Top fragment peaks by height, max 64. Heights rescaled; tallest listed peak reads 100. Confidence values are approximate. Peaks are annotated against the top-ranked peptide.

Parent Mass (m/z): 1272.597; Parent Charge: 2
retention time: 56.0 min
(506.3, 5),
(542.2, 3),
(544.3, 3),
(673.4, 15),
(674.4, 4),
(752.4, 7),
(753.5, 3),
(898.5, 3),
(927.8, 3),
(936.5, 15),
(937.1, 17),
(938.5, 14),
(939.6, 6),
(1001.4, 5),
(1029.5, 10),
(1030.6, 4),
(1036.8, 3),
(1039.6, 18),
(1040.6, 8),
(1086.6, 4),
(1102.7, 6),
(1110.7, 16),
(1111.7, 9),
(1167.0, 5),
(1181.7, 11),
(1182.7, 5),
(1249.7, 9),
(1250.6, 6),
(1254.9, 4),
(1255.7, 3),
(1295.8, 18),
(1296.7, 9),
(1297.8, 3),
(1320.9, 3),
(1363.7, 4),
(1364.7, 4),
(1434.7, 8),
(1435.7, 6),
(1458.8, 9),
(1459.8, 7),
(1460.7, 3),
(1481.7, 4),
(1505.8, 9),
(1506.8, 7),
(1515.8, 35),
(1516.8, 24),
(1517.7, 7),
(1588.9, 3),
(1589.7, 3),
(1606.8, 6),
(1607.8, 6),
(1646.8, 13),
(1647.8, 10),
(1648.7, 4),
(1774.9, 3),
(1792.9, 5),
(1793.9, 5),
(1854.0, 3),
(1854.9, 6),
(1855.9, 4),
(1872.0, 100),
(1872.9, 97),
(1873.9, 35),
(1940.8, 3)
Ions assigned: y4 506.3, y8 938.5, y9 1039.6, y10 1110.7, y11 1181.7, y12 1295.8, y13 1458.8, y14 1515.8, y15 1646.8, y17 1872.0, y17^2 936.5, y19^2 1036.8, b5 544.3, b6 673.4, b8 898.5, b9 1029.5, b10 1086.6, b11 1249.7, b12 1363.7, b13 1434.7, b14 1505.8, b15 1606.8, b17 1792.9, y17-H2O 1854.0, y17-NH3 1854.9, b15-H2O 1588.9, b6 isotope 674.4, y8 isotope 939.6, b9 isotope 1030.6, y9 isotope 1040.6, y10 isotope 1111.7, y11 isotope 1182.7, b11 isotope 1250.6, y12 isotope 1296.7, b12 isotope 1364.7, b13 isotope 1435.7, y13 isotope 1459.8, b14 isotope 1506.8, y14 isotope 1516.8, b15 isotope 1607.8, y15 isotope 1647.8, b17 isotope 1793.9, y17-NH3 isotope 1855.9, y17 isotope 1872.9
Sequence: VLEMAEPQMGYNAATGEFVDMIK
Certainty: near certain, 99%
Next best: none close
Molecular formula: C111H174N26O36S3
Species: Chlamydomonas reinhardtii
Residues the ladder does not order: V1-M4, P7-Q8, G16-E17, F18-V19, D20-K23

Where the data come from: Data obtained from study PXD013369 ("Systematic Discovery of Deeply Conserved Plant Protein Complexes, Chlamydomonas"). Sample source (organism): Chlamydomonas reinhardtii. Recorded for this sample: run type: fraction series; material: whole cells; fraction: 50. Proteins were cut into peptides with trypsin. Fragmentation technique: CID. Fragment masses are of low resolution, good to about 0.5 m/z.